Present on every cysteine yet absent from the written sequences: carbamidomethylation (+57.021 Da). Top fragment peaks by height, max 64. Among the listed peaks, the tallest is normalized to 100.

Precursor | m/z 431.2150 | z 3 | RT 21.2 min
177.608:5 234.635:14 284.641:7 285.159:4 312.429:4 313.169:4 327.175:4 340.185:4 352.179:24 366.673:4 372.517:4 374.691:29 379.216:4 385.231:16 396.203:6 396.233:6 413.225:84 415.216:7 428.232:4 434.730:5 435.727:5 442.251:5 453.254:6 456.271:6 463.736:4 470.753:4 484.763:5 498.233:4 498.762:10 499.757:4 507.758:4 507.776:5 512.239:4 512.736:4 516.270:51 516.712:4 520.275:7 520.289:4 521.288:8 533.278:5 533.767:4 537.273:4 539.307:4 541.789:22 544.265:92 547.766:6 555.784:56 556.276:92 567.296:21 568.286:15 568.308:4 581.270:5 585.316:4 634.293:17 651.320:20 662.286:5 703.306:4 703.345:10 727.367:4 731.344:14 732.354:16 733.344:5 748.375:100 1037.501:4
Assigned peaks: nothing assigned
Best candidate: unassigned
Neutral mass: 1290.623 Da

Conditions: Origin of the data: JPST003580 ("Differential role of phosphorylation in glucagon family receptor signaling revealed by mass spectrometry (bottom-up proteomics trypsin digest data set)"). The sample derives from Homo sapiens. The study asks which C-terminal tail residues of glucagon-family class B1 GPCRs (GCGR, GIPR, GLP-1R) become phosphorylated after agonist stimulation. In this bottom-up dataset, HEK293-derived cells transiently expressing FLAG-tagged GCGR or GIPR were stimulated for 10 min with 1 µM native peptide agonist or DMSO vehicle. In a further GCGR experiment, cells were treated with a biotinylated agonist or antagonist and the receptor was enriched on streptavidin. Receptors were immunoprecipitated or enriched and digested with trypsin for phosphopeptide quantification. Sample details: strain: FreeStyle 293-F; material: cells; treatment: biotinylated GCGR antagonist; dose: 1 µM; time: 10 min. The protease here was trypsin.